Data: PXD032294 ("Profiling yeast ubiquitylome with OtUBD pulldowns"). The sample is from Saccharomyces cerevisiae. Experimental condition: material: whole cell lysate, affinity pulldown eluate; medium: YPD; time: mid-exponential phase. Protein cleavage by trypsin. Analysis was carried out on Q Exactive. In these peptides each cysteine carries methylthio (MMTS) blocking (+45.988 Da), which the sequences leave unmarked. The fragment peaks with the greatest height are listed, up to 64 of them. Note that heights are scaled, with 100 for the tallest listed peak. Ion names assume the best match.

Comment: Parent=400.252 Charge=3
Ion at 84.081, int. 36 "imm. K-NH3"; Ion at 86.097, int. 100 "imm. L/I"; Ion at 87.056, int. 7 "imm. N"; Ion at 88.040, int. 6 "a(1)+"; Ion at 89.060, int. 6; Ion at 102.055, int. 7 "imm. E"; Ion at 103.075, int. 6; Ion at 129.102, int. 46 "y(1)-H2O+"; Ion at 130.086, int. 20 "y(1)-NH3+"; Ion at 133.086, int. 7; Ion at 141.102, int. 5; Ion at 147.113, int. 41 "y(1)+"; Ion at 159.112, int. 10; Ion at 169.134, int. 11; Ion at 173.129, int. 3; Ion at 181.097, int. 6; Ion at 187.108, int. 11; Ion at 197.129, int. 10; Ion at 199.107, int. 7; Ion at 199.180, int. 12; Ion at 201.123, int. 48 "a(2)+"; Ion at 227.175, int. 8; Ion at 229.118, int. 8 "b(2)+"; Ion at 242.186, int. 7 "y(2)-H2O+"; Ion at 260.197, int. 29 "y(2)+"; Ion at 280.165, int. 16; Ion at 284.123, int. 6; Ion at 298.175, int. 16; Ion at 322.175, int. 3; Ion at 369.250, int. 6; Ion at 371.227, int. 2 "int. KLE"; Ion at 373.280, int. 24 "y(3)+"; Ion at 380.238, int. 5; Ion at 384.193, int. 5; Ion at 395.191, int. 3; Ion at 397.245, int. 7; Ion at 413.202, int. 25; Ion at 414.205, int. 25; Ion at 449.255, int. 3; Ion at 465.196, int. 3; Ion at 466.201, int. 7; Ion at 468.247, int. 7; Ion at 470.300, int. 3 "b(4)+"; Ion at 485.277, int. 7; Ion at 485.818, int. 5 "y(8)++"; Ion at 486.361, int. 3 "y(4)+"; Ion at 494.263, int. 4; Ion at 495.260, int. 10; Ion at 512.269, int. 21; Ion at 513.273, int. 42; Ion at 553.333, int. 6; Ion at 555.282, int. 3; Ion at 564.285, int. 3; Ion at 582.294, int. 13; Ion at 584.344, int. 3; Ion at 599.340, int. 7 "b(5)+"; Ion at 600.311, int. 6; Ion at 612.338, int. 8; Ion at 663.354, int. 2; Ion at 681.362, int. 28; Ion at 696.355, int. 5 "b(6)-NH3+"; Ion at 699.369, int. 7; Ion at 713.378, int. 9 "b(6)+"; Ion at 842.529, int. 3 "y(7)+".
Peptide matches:
1. DLKLENILLK [0.99]
Mods: none
Monoisotopic mass: 1197.7333 Da
Matched intensity: 51%
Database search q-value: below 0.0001